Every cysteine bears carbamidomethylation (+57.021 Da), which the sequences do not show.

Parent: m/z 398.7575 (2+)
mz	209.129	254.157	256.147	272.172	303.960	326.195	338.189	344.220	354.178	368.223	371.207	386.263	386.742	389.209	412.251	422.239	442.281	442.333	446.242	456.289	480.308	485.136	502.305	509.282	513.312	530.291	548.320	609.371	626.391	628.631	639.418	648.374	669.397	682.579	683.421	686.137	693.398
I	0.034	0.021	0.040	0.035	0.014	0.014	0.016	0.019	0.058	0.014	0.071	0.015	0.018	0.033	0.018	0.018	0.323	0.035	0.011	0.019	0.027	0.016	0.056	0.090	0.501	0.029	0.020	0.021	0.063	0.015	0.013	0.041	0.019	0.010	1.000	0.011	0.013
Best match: IGLAGLPR (confidence 0.99)
Chemical formula: C36H65N11O9
Calculated mass: 795.4967 Da
Error: +4.7 ppm
Backbone bonds with an ion: 6 of 7
Cleavage: one end was not made by the enzyme
Order taken from the database: P7-R8
Peak identities:
m/z 272.172: y2
m/z 368.223: y3-NH3
m/z 412.251: b5
m/z 442.281: y4
m/z 513.312: y5
m/z 609.371: y6-NH3
m/z 626.391: y6
m/z 683.421: y7

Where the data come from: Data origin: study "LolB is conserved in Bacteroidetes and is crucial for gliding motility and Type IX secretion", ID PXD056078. Sample from Flavobacterium johnsoniae. Proteolysis: trypsin. The mass spectrometer used for acquisition was timsTOF Pro.